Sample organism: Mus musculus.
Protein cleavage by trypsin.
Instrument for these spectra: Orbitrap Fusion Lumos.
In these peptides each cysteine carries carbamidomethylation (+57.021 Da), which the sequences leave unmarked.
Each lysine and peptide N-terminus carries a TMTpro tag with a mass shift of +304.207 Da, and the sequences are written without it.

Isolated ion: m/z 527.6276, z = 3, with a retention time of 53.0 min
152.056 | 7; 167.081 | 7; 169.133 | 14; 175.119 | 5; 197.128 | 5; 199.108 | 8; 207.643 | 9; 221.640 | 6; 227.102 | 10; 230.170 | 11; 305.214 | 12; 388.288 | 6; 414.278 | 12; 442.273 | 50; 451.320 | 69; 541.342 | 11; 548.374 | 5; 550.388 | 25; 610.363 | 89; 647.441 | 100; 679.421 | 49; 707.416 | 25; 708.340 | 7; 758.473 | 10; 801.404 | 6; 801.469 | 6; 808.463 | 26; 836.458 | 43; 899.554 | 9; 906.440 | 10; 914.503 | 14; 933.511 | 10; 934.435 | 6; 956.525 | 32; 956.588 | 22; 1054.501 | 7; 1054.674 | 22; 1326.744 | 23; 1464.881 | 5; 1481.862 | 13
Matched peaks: 451.320 (y1 +K), 550.388 (y2 +V), 647.441 (y3 +P), 442.273 (b1 +H), 221.640 (b1 2+), 541.342 (b2 +V), 708.340 (b3 +S(+79.97)), 934.435 (b5 +PE), 758.473 (y4-H2O), 610.363 (b3-H3PO4), 707.416 (b4-H3PO4), 836.458 (b5-H3PO4), 933.511 (b6-H3PO4), 414.278 (a1), 906.440 (a5), 169.133 (int PV-CO), 197.128 (int PV), 199.108 (int PE-CO), 227.102 (int PE), 305.214 (tag ion)
Proposed peptides:
* HVS(+79.97)PEPVK - very high, 99%
Chemical formula: C56[13C]14H116N13[15N]4O21P
Calculated mass: 1579.8620 Da
Explained intensity: 65%
Bonds covered: 6 of 7
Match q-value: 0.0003
Organism: Mus musculus